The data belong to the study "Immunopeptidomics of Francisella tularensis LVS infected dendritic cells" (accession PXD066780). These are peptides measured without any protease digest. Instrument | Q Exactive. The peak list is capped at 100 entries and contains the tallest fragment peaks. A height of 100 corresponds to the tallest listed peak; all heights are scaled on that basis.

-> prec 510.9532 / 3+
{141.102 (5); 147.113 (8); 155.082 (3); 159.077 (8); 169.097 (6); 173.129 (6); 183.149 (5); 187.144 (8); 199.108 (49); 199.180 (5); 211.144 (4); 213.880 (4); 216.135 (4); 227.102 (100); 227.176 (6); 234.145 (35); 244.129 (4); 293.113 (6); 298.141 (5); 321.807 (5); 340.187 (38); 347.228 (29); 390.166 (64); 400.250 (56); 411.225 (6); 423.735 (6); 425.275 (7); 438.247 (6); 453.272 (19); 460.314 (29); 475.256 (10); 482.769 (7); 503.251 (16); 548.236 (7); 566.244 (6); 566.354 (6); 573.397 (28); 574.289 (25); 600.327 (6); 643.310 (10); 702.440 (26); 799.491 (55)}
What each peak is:
m/z 147.11: y1 +K
m/z 234.15: y2 +S
m/z 347.23: y3 +L
m/z 460.31: y4 +I
m/z 573.40: y5 +I
m/z 702.44: y6 +E
m/z 799.49: y7 +P
m/z 400.25: y7++
m/z 159.08: b2 +GT
m/z 548.24: b5 +PEY
m/z 216.14: y2-H2O
m/z 643.31: b6-H2O
m/z 298.14: int APE
m/z 340.19: int PEI
m/z 390.17: int PEY
m/z 411.23: int LAPE
m/z 453.27: int PEII
m/z 503.25: int PEYL
m/z 566.35: int PEIIL
m/z 574.29: int PEYLA
Proposed peptide: GTPEYLAPEIILSK
Reliability: near certain, 99%
Other candidates: none
Mods: none
Elemental formula: C71H115N15O22
Monoisotopic mass: 1529.8341 Da
Explained intensity: 64%
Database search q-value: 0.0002
Precursor neutral mass: 1529.838 Da
Order not shown by the fragments: G1-T2, P3-Y5, L6-A7